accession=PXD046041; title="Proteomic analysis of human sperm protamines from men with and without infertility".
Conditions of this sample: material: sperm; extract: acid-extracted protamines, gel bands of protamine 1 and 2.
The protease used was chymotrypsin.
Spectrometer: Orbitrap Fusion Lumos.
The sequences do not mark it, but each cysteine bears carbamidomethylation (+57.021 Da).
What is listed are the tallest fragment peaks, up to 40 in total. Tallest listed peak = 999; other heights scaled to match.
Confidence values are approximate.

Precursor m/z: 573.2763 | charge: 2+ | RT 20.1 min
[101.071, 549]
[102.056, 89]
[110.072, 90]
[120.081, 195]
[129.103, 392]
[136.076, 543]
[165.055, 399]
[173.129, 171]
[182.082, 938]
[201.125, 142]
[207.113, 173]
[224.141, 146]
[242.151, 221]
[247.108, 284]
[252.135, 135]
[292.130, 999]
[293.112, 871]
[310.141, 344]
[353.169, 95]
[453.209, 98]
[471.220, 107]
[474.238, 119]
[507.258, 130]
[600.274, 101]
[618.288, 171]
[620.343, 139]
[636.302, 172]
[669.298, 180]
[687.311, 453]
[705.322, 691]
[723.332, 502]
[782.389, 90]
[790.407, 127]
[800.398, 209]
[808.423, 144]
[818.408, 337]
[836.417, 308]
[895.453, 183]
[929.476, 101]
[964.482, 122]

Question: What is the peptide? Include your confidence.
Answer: ESKGSFSIQY
Reliability: 99%

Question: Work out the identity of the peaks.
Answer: 101.071: Imm-Q, 102.056: a1, 120.081: Imm-F, 136.076: Imm-Y, 173.129: int(SI-CO), 182.082: y1, 201.125: int(SI), 242.151: int(IQ), 292.130: y2-H2O, 293.112: y2-NH3, 310.141: y2, 471.220: b5-H2O, 618.288: b6-H2O, 636.302: b6, 705.322: b7-H2O, 723.332: b7, 808.423: a8, 818.408: b8-H2O, 836.417: b8, 929.476: y8, 964.482: b9

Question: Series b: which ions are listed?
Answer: b6, b7, b8 and b9.